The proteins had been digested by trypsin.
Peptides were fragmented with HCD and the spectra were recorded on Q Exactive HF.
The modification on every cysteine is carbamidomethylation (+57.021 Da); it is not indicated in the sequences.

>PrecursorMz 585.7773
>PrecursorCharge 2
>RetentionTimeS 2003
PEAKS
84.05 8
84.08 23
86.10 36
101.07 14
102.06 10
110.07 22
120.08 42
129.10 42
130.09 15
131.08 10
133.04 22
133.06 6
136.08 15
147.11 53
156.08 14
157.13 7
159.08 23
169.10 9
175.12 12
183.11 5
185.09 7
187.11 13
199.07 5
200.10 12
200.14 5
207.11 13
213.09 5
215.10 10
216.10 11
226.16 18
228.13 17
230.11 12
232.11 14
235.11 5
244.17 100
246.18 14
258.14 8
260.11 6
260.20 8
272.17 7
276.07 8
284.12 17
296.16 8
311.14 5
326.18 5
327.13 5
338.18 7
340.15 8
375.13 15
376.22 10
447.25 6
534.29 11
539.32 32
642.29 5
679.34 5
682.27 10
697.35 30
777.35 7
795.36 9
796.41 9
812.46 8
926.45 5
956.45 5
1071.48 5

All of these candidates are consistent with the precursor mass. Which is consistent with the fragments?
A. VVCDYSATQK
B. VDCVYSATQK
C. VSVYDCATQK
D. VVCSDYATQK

The answer is VDCVYSATQK, option B.

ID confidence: secure
Explained peaks: y1 = 147.11, y3 = 376.22, y4 = 447.25, y5 = 534.29, y6 = 697.35, y8 = 956.45, y9 = 1071.48, b2 = 215.10, b3 = 375.13, y1-H2O = 129.10, y1-NH3 = 130.09, y2-NH3 = 258.14, y6-H2O = 679.34, a2 = 187.11, immonium Q-NH3 = 84.05, immonium K-NH3 = 84.08, immonium Q = 101.07, immonium C(cam) = 133.04, immonium Y = 136.08